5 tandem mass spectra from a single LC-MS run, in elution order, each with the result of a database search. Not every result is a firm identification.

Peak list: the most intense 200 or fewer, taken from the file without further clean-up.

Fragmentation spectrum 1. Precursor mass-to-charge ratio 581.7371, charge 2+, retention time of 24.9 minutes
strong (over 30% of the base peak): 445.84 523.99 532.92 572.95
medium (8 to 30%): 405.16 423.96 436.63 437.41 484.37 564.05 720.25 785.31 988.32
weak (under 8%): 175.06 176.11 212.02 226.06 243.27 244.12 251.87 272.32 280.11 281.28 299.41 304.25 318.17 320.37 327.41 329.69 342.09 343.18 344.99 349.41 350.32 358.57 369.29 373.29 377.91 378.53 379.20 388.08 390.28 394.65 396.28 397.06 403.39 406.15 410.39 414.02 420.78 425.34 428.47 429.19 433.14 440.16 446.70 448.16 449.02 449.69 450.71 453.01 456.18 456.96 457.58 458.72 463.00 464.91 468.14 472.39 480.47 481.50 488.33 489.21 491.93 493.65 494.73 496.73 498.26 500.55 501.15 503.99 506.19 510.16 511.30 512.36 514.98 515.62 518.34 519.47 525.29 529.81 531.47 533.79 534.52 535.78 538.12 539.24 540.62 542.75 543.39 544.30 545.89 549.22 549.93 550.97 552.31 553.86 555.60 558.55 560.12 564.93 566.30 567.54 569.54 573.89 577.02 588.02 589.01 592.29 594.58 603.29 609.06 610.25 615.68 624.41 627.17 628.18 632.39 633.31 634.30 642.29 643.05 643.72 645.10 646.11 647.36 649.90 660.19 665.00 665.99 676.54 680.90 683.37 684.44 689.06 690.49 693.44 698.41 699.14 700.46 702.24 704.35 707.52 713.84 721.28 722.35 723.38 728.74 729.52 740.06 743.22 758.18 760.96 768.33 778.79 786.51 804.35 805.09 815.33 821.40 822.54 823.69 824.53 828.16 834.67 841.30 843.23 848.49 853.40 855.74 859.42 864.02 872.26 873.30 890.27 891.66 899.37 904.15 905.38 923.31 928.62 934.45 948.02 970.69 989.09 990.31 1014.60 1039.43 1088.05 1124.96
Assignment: SSS[Phospho]TSDITER
Assignment confidence: 70%
Close rivals: SS[Phospho]STSDITER - 15%; S[Phospho]SSTSDITER - 10%
Localization is not certain.
What each peak is, taking the likeliest candidate: prec-H3PO4^2 (532.92) | prec-H2O^2 (572.95) | y8-H3PO4^2 (445.84) | y3 (405.16) | y6 (720.25) | b9 or y8 (988.32) | y4 (518.34) | y7 (821.40) | y5 (633.31) | b4-H3PO4 (344.99) | b6 (645.10) | y6+i (721.28) | b7-H3PO4 (660.19) | y3+i (406.15) | b7 (758.18) | b3-H3PO4 (244.12) | y7+i (822.54) | y4+i (519.47) | b6+i (646.11)

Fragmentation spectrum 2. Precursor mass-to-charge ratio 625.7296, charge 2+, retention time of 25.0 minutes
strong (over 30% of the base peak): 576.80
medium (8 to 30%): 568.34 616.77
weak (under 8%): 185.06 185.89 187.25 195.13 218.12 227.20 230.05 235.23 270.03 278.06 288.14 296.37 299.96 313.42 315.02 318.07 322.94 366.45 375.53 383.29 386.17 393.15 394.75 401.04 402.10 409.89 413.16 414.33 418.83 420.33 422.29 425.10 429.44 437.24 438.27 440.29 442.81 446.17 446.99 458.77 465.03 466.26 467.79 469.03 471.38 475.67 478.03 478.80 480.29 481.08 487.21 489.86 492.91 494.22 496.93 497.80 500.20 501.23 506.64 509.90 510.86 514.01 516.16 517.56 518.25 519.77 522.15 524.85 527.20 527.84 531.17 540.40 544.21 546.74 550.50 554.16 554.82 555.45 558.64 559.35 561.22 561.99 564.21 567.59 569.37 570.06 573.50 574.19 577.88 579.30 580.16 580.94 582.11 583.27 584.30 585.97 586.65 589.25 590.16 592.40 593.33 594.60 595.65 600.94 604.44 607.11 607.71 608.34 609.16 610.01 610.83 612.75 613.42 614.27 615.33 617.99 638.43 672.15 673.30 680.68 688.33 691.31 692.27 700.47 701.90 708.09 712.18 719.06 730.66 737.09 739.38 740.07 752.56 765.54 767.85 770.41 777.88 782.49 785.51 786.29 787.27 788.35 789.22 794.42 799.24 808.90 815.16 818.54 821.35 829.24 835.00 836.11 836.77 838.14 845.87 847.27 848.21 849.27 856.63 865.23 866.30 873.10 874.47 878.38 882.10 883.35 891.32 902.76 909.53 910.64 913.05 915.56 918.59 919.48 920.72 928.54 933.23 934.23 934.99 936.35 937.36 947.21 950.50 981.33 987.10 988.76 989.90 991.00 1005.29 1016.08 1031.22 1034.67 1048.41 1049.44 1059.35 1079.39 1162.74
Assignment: DSDFNGTKAS[Phospho]E
Assignment confidence: 99%
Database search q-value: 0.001
Residues the ladder does not order: S2-F4, G6-T7, S10-E11
What each peak is: prec-H3PO4^2 (576.80) | y10^2 (568.34) | prec-H2O^2 (616.77) | y7 (786.29) | y6 (672.15) | y4 (514.01) | b9 (936.35) | b8 (865.23) | y10-H2O^2 (559.35) | y3-H3PO4 (288.14) | b4 (465.03) | b7 (737.09) | y7+i (787.27) | b9+i (937.36) | y6+i (673.30) | b8+i (866.30)

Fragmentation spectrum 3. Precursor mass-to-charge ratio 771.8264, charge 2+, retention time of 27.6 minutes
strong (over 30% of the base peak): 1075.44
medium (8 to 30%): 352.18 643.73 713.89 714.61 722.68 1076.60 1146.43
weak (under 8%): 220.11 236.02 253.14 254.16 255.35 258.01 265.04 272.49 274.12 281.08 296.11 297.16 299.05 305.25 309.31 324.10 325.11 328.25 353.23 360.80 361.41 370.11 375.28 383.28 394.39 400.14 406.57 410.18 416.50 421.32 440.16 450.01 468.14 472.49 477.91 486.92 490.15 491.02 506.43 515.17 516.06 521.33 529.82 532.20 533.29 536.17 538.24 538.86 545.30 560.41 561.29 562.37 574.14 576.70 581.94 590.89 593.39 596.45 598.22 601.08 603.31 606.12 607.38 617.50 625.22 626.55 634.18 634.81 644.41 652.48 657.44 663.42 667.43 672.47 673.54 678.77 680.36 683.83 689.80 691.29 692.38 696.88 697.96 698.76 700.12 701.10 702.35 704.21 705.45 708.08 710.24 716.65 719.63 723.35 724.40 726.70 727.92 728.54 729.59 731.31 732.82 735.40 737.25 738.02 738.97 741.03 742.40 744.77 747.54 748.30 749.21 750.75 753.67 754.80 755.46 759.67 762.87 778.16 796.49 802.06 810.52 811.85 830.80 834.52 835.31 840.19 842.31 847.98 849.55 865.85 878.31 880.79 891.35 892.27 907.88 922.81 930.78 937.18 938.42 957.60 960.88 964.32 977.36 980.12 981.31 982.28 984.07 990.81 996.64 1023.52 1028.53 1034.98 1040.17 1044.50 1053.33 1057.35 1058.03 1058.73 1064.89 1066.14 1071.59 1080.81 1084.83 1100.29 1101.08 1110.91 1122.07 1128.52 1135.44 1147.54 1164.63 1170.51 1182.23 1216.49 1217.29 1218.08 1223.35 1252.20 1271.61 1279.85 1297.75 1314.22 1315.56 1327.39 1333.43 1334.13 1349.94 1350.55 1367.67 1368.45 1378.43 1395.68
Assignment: ASS[Phospho]AAPSGSGEAESVR
Assignment confidence: 50%
Close rivals: AS[Phospho]SAAPSGSGEAESVR - 45%
Localization is not certain.
What each peak is, taking the likeliest candidate: y11 (1075.44) | y14-H3PO4^2 (643.73) | prec-H3PO4^2 (722.68) | y12 (1146.43) | y11+i (1076.60) | b5-H3PO4 (370.11) | b5 (468.14) | y11^2 (538.24) | y11-H2O (1057.35) | y9 (891.35) | y7 (747.54) | prec-H2O^2 (762.87) | b4-H3PO4 (299.05) | y3 (361.41) | y12+i (1147.54) | b8-H2O (691.29) | y9+i (892.27) | b8-H2O+i (692.38)

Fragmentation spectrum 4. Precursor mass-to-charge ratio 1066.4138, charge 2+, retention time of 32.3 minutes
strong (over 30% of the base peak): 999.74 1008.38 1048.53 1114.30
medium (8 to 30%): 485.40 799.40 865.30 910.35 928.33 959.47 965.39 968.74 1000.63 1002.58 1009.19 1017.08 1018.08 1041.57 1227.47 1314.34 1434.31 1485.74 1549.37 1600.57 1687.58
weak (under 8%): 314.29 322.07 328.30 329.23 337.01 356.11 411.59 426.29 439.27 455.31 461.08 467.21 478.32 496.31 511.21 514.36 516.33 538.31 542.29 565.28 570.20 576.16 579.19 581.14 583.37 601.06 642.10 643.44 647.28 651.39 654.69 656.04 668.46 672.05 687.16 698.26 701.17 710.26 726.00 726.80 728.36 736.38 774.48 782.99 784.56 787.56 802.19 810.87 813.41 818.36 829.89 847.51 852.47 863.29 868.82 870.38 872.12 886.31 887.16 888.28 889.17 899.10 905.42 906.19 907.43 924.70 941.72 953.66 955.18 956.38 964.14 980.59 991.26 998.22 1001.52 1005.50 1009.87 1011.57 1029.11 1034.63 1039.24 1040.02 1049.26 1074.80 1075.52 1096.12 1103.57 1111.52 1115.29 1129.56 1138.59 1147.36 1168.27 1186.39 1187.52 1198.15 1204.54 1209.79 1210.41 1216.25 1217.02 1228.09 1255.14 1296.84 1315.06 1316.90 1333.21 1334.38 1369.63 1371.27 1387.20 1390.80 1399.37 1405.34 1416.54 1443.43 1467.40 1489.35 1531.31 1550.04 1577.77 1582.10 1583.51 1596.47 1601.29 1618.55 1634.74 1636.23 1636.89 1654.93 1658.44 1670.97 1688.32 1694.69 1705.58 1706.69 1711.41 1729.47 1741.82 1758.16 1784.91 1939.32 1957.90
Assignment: AMAEEDNGSIGEETDSS[Phospho]PGR
Assignment confidence: 95%
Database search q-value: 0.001
Residues the ladder does not order: A1-M2, A3-E4, N7-G8, G11-E12, P18-R20
What each peak is: y10 (1114.30) | y7 (799.40) | y8-H2O (910.35) | y18^2 (965.39) | y11 (1227.47) | y12 (1314.34) | y9-H3PO4 (959.47) | y15 (1600.57) | y14 (1485.74) | y16^2 (865.30) | b15 (1549.37) | b14 (1434.31) | y5-H3PO4 (485.40) | y8 (928.33) | y6 (698.26) | y16 (1729.47) | b17-H3PO4 (1705.58) | b12 (1204.54) | b9-NH3 (888.28) | b9 (905.42) | y9-H2O (1039.24) | y3 (329.23) | b8 (818.36) | y4 (496.31) | y7-H3PO4 (701.17) | b12-NH3 (1187.52) | b6 (647.28) | y10+i (1115.29) | b16-H2O (1618.55) | b14-H2O (1416.54) | b9-NH3+i (889.17) | y15-NH3 (1583.51) | b9-H2O (887.16) | b17-H3PO4+i (1706.69)

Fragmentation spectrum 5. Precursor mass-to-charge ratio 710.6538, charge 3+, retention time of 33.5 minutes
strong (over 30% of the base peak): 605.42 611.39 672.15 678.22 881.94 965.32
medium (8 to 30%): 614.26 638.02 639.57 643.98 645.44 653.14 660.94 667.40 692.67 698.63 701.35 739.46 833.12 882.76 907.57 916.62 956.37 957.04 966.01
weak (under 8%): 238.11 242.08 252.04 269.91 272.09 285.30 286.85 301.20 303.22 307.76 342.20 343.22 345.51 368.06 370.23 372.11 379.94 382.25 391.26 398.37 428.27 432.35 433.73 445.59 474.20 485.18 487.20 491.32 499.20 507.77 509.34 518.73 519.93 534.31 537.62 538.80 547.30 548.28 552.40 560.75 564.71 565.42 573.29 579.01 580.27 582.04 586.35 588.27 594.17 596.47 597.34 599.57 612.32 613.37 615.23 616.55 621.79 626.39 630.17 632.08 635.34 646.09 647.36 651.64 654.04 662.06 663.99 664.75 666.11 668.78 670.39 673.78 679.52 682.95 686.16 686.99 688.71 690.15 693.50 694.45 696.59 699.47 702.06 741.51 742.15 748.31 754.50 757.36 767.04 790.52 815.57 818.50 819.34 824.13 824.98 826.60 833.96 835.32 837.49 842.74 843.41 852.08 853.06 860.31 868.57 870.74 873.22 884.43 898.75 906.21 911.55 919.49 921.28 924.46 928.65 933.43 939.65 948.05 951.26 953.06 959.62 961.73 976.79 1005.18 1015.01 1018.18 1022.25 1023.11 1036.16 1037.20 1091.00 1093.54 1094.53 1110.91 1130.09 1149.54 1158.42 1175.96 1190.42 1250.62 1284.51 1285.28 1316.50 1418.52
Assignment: TVS[Phospho]PSTIRDGPSSAPAT[Phospho]PTK
Assignment confidence: 40%
Close rivals: TVS[Phospho]PSTIRDGPSS[Phospho]APATPTK - 35%; TVS[Phospho]PSTIRDGPS[Phospho]SAPATPTK - 10%; TVS[Phospho]PSTIRDGPSSAPATPT[Phospho]K - 5%
Localization is not certain.
What each peak is, taking the likeliest candidate: prec-H3PO4^3 (678.22) | y18-H3PO4^3 (611.39) | y18^2 (965.32) | y17^2 (881.94) | y18^3 (643.98) | y18-H2O^2 (956.37) | b12^2 (639.57) | y7-H3PO4 (667.40) | y17-H3PO4^2 or y16^2 (833.12) | b6 (653.14) | y18-H3PO4^2 (916.62) | y14^2 (739.46) | b3 (368.06) | b10 (1094.53) | y13^2 (682.95) | y10^2 (518.73) | y19^2 (1015.01) | b6+i (654.04) | y5 (597.34)

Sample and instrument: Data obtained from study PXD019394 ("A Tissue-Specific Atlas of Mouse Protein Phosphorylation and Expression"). The material is from Mus musculus. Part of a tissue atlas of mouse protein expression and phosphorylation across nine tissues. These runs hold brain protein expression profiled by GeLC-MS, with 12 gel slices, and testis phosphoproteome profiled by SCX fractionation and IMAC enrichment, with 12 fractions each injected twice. Digested with trypsin. Run on LTQ Orbitrap, fragmented with CID. Low-resolution MS/MS; allow 0.5 m/z on fragment masses.